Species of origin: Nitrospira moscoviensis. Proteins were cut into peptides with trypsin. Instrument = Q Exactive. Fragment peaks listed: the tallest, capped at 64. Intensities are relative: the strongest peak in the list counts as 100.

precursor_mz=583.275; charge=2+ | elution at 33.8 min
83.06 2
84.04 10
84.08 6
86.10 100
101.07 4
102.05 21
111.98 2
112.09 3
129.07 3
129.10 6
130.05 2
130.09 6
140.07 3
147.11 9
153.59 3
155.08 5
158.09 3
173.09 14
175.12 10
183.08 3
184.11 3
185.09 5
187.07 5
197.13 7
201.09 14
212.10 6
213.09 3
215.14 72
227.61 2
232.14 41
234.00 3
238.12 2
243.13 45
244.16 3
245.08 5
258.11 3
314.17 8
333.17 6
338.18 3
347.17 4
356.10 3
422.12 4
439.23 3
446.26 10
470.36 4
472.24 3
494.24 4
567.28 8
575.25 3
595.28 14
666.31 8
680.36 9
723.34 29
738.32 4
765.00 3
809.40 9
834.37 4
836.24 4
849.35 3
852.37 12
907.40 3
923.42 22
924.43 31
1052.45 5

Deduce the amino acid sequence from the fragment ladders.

The neutral mass calculated from the precursor m/z 583.275 and charge 2+ is 1164.535 Da.

Start at 19.018 (water plus a proton) and follow the y series from the C-terminus:
y1 175.12: +156.10 = R
y2 232.14: +57.02 = G
y3 347.17: +115.03 = D
y4 494.24: +147.07 = F
y5 595.28: +101.04 = T
y6 666.31: +71.03 = A
y7 723.34: +57.03 = G
y8 852.37: +129.03 = E
y9 923.42: +71.05 = A
y10 1052.45: +129.03 = E
How far from the last y ion to MH+? 113.09 = L/I

From the N-terminus, the b series, with one proton (1.007) as its origin:
b2 243.13: +242.12 = maybe E + L/I, or K + N; order not shown
b3 314.17: +71.04 = A

With a calculated mass of 1164.541 Da, LEAEGATFDGR is the matched peptide. The steps do not tell L from I, so the letters chosen there are not shown by the ladders.

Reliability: firm
Peak annotations:
86.10 Imm-L/I
215.14 a2
243.13 b2
232.14 y2
723.34 y7
923.42 y9
102.05 Imm-E
173.09 int AT
595.28 y5
201.09 int EA
852.37 y8
175.12 y1
84.04 Imm-E-H2O
314.17 b3
666.31 y6
187.07 int EG
1052.45 y10
155.08 int AT-H2O
834.37 y8-H2O
347.17 y3
101.07 int GA-CO
494.24 y4
183.08 int EA-H2O
258.11 int AEG
158.09 y1-NH3
129.07 int GA
112.09 Imm-R-NH3